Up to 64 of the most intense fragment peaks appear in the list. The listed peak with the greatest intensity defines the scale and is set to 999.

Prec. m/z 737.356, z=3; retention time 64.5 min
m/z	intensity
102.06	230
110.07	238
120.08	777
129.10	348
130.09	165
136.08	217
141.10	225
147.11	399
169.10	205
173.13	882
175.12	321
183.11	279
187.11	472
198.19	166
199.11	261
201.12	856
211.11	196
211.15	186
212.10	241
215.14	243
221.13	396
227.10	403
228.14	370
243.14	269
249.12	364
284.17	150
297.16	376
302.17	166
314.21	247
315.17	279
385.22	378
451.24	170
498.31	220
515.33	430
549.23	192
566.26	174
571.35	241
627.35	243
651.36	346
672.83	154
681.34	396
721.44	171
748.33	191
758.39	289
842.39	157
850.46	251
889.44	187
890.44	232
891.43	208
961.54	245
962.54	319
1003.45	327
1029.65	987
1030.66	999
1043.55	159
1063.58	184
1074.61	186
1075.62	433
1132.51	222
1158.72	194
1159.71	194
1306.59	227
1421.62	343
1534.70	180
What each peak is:
m/z 147.11: y1 +K
m/z 284.17: y2 +H
m/z 385.22: y3 +T
m/z 498.31: y4 +I
m/z 627.35: y5 +E
m/z 758.39: y6 +M
m/z 889.44: y7 +M
m/z 1132.51: y9 +EN
m/z 1306.59: y11 +SS
m/z 1421.62: y12 +D
m/z 1534.70: y13 +L
m/z 228.14: b2 +IN
m/z 315.17: b3 +S
m/z 129.10: y1-H2O
m/z 130.09: y1-NH3
m/z 211.11: b2-NH3
m/z 297.16: b3-H2O
m/z 302.17: SIT internal
m/z 102.06: Imm-E
m/z 110.07: Imm-H
m/z 120.08: Imm-F
Best candidate: INSITFLDSSENMMEITHK - 99%
Matched intensity: 30% | Source protein: Methyltransferase OMS1, mitochondrial (OMS1, Q06668) | Residues: 264-282 | Protein's organism: Saccharomyces cerevisiae | Measured neutral mass: 2209.046 Da

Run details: In terms of species, the sample is from Saccharomyces cerevisiae. Recorded for this sample: material: mitochondria; genotype: fmp40 deletion; method: Orbitrap Exploris 480, DDA positive mode. The sample was digested using trypsin. Which fragmentation method? HCD.